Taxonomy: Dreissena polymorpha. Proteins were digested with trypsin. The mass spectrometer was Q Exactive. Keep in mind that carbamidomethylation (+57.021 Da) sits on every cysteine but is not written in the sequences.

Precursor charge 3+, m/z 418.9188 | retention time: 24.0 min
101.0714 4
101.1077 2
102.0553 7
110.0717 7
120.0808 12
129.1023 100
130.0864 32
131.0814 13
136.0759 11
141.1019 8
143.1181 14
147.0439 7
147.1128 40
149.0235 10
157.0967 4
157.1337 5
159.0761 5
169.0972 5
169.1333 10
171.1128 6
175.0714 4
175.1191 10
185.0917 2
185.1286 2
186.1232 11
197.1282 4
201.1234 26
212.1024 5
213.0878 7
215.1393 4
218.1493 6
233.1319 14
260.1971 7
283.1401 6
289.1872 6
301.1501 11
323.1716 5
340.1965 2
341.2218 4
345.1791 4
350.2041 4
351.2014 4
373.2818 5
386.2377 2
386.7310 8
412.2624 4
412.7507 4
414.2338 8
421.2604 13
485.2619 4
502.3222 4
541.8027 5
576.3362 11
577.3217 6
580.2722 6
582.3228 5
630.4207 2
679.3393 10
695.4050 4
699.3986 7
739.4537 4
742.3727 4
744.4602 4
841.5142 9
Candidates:
  GKDIPNKELLK: 99%
PTMs: none | Calculated monoisotopic mass: 1253.7343 Da | Mass error: +0.2 ppm | Matched intensity: 49% | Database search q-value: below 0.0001 | Measured neutral mass: 1253.735 Da
Ion assignments: immonium K at 101.1077 | immonium E at 102.0553 | y1-H2O+ at 129.1023 | y1-NH3+ at 130.0864 | y1+ at 147.1128 | b2-NH3+ at 169.0972 | b2+ at 186.1232 | y2+ at 260.1971 | b3-H2O+ at 283.1401 | b3+ at 301.1501 | PNK internal at 340.1965 | y3+ at 373.2818 | a4+ at 386.2377 | y7-NH3++ at 412.7507 | b4+ at 414.2338 | y7++ at 421.2604 | y4+ at 502.3222 | PNKEL internal at 582.3228 | y5+ at 630.4207 | PNKELL internal at 695.4050 | y6+ at 744.4602 | y7+ at 841.5142